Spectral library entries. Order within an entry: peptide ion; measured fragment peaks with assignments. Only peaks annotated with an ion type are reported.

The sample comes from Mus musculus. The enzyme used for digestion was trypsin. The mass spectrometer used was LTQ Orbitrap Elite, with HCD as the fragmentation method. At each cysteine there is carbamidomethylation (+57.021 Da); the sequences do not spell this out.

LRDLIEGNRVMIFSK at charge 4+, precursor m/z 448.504
120.081[373] immonium F
129.102[371] y1-H2O
130.086[83] y1-NH3
147.113[192] y1
216.134[81] y2-H2O
234.145[283] y2
381.213[166] y3
385.220[461] b3
440.756[63] y7(2+)
470.309[200] a4
494.298[78] y4
498.303[999] b4
526.290[424] y9(2+)
581.805[239] y10-H2O(2+)
583.392[57] a5
590.811[799] y10(2+)
611.387[211] b5
Chance of being right: 0.99

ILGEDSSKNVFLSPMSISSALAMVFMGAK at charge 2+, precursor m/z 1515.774
129.103[159] y1-H2O
275.172[346] y3
406.212[360] y4
553.280[744] y5
652.345[436] y6
684.316[131] b7-H2O
783.390[414] y7
830.430[339] b8
854.426[480] y8
926.447[142] b9-H2O
927.450[220] b9-NH3
944.464[419] b9
967.503[299] y9
1026.496[168] b10-NH3
1043.535[841] b10
1125.599[203] y11
1172.599[136] b11-H2O
1190.608[475] b11
1212.603[387] y12
1303.685[537] b12
1373.714[287] b13-NH3
1390.711[415] b13
1391.714[485] b13 isotope
1507.245[401] precursor-NH3(2+)
1640.807[732] y16
1641.818[999] y16 isotope
1727.842[441] y17
1840.946[159] y18
1841.953[327] y18 isotope
Chance of being right: 0.99